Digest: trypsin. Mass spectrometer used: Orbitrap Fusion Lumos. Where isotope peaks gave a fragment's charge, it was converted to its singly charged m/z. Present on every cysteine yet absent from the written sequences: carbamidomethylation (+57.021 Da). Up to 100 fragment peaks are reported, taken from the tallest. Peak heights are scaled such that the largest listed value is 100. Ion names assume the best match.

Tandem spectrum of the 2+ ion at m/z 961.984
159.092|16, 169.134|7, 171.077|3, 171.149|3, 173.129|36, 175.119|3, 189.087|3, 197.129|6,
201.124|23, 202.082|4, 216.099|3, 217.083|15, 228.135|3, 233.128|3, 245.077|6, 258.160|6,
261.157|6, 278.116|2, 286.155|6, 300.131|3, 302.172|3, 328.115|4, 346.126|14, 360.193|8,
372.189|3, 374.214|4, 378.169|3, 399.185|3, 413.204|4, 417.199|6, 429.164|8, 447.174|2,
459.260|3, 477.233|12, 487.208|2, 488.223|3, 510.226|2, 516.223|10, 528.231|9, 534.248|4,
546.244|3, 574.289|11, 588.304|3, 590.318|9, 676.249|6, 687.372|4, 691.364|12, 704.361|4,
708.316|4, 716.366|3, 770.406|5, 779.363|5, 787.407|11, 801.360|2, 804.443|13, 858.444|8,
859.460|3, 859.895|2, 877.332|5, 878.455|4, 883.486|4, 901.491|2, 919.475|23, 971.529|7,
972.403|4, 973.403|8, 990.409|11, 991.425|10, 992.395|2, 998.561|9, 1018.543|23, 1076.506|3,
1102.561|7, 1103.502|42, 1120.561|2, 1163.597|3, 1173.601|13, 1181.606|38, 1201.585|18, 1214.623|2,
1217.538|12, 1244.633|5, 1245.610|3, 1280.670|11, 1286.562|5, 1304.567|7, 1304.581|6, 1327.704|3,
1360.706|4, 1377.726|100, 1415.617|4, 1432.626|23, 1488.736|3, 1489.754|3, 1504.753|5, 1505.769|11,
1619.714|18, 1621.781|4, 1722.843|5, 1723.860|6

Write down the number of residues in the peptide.
Residues: 17.

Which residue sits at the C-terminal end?
Lysine, symbol K.

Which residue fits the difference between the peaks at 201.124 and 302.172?
A difference of 101.048 is observed; it matches threonine (T), residue mass 101.048.

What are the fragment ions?
1377.726: y12, 1181.606: y10, 173.129: a2, 201.124: b2, 919.475: y8, 1018.543: y9, 217.083: int(TD), 346.126: int(TDE), 804.443: y7, 691.364: y6, 477.233: y4, 574.289: int(PVYVD), 1280.670: y11, 528.231: b5-H2O, 590.318: y5, 360.193: int(PVY), 169.134: int(PV-CO), 245.077: int(DE), 261.157: y2, 1723.860: y15 iso1, 197.129: int(PV), 417.199: b4, 1722.843: y15, 1360.706: y12-NH3, 1621.781: y14, 328.115: int(TDE-H2O), 687.372: int(PVYVDL), 399.185: b4-H2O, 546.244: b5, 459.260: int(PVYV), 302.172: b3, 1489.754: y13-NH3, 378.169: int(YVD), 1163.597: y10-H2O, 189.087: int(TD-CO), 372.189: y3-H2O

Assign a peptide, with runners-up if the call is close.
TVTDEPVYVDLTLSENK (99%)

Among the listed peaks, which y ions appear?
y2, y4, y5, y6, y7, y8, y9, y10, y11, y12, y14 and y15.